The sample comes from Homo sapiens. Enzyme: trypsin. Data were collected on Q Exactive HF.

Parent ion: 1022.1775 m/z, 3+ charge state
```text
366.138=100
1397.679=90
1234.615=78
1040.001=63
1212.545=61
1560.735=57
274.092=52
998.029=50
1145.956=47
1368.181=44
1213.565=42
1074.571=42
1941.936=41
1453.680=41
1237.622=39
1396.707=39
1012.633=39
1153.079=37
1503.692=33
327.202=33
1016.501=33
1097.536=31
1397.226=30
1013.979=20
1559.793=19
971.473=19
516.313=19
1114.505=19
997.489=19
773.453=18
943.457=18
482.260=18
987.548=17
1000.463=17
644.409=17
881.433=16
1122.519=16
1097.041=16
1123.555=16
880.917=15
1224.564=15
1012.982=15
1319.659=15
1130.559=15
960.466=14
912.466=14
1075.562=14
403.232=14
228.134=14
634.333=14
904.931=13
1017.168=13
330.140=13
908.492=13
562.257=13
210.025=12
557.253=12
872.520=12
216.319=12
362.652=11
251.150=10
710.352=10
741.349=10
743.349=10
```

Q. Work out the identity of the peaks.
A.
- y4, 403.232
- y5 +L, 516.313
- y6 +K, 644.409
- y7 +E, 773.453
- y8 +V, 872.520
- y9 +D, 987.548
- y10 +S, 1074.571
- y12 +C[+57.0215]Y, 1397.679
- y13 +Y, 1560.735
- y17, 1941.936
- y17^2, 971.473
- y18^2 +H, 1040.001
- y20^2 +LI, 1153.079
- y21^2 +Y, 1234.615
- y23^2 +GL, 1319.659
- y24^2 +P, 1368.181
- y25^2 +G, 1396.707
- b4, 330.140
- precursor-NH3^3, 1016.501
- int. NL, 228.134
- int. IH, 251.150

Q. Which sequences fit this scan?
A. SANGPGLYLIHGPNLYC[+57.0215]YSDVEKLNAAK
Match probability: 0.99

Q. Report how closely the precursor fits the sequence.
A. Calculated m/z: 1022.1781; error: -0.6 ppm.

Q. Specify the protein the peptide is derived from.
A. Hemopexin (HPX, P02790), residues 419 to 446.